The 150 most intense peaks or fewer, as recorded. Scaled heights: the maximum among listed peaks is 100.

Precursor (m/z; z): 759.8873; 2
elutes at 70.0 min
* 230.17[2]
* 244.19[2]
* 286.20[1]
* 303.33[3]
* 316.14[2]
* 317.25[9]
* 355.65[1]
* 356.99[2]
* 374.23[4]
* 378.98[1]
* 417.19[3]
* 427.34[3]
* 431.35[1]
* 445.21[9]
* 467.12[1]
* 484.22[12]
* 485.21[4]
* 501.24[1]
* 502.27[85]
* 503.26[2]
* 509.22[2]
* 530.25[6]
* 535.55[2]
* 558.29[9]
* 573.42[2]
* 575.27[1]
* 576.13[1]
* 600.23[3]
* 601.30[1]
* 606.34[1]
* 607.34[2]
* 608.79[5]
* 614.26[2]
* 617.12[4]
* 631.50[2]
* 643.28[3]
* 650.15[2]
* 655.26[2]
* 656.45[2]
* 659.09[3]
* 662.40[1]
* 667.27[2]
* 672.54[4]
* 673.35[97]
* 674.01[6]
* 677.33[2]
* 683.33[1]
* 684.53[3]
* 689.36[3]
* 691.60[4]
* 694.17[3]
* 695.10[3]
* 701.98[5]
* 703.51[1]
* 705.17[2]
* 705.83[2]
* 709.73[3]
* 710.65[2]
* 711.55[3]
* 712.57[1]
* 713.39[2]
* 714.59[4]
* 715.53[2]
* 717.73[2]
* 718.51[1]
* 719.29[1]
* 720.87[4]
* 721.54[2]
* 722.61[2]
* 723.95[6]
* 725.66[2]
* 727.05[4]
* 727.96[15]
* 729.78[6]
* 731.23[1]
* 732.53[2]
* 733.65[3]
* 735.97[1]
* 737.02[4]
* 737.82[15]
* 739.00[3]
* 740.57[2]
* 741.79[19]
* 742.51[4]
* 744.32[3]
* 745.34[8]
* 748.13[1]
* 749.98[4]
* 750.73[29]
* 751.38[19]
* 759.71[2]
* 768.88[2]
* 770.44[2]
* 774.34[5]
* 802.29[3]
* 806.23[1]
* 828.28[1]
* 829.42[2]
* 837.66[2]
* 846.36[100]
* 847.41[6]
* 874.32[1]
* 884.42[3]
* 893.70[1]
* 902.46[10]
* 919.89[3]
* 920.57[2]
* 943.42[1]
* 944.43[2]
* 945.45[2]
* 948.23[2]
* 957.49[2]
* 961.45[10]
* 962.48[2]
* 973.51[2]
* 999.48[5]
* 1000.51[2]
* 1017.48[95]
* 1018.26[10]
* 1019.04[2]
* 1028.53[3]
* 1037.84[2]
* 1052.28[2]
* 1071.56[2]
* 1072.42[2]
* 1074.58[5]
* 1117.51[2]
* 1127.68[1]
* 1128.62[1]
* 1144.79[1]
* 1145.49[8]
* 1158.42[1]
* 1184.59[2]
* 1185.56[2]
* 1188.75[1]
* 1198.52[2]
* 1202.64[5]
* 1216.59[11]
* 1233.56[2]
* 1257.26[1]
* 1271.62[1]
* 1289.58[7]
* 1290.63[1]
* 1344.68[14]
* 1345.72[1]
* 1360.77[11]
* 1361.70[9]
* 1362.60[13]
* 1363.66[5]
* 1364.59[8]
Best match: [+229.1629]-SQLDTQDQAQR
Confidence: 0.99
Could also be: none in contention
Modifications: a TMT 6/10/11-plex tag on the N-terminus
Calculated mass: 1517.7637 Da
Error: -2.4 ppm
Share of listed intensity explained: 61%
Backbone bonds with an ion: 10 of 10
Source protein: Probable arginine--tRNA ligase, mitochondrial (Rars2, B0BNA3)
Organism: Rattus norvegicus
Precursor neutral mass: 1517.760 Da
Order not shown by the fragments: none
Annotation: 317.25 is b1, 374.23 is y3, 417.19 is a2, 427.34 is b2-18, 445.21 is b2, 484.22 is y4-18, 502.27 is y4, 503.26 is y4+i, 530.25 is a3, 558.29 is b3, 600.23 is y5-17, 601.30 is y5-17+i, 673.35 is b4, 745.34 is y6, 750.73 is precursor-18^2, 774.34 is b5, 846.36 is y7, 847.41 is y7+i, 884.42 is b6-18, 902.46 is b6, 944.43 is y8-17, 961.45 is y8, 962.48 is y8+i, 999.48 is b7-18, 1017.48 is b7, 1074.58 is y9, 1145.49 is b8, 1184.59 is y10-18, 1185.56 is y10-17, 1198.52 is b9-18, 1202.64 is y10, 1216.59 is b9, 1344.68 is b10, 1345.72 is b10+i

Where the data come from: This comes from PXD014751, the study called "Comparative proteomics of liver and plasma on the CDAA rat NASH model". The sample analysed here came from Rattus norvegicus. Recorded for this sample: strain: Han Wistar (RjHan:WI); time: 12 weeks on diet; diet: CDAA and CSAA animals mixed in one TMT plex. Proteins were subjected to digestion with trypsin. Note that the data were acquired on Orbitrap Fusion Lumos with CID fragmentation. The fragment scans are low resolution (about ±0.5 m/z).